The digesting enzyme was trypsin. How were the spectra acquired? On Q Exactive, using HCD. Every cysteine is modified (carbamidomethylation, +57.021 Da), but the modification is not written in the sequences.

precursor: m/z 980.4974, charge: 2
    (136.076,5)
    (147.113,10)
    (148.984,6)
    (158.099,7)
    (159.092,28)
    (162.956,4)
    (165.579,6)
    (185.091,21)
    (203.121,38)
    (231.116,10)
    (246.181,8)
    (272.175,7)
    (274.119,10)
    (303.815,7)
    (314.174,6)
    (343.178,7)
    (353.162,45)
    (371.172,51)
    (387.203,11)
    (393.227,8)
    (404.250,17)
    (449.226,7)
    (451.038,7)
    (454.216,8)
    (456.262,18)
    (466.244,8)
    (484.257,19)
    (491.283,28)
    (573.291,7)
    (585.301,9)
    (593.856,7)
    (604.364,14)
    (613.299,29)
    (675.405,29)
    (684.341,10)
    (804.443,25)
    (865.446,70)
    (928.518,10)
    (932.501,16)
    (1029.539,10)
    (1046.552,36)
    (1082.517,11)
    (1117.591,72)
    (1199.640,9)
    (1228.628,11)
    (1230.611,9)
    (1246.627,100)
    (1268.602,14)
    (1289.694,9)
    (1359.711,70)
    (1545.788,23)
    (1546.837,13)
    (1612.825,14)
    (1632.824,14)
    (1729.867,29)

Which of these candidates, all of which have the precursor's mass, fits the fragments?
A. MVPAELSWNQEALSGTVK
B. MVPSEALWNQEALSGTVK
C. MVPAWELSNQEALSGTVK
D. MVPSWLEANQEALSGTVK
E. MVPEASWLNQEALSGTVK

D
b and y ions that find a matching peak: 13 for A, 14 for B, 13 for C, 17 for D and 13 for E.

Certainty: 99%
Labelled peaks: y1 147.113, immonium W 159.092, internal PS 185.091, a2 203.121, b2 231.116, y2 246.181, internal SW 274.119, internal PSW-H2O 353.162, internal PSW 371.172, internal SWL 387.203, y4 404.250, internal PSWL 484.257, y5 491.283, y6 604.364, internal PSWLE 613.299, y7 675.405, y8 804.443, y16^2 865.446, y9 932.501, y10 1046.552, y11 1117.591, y12-H2O 1228.628, y12 1246.627, y13 1359.711, y14 1545.788, y15 1632.824, y16 1729.867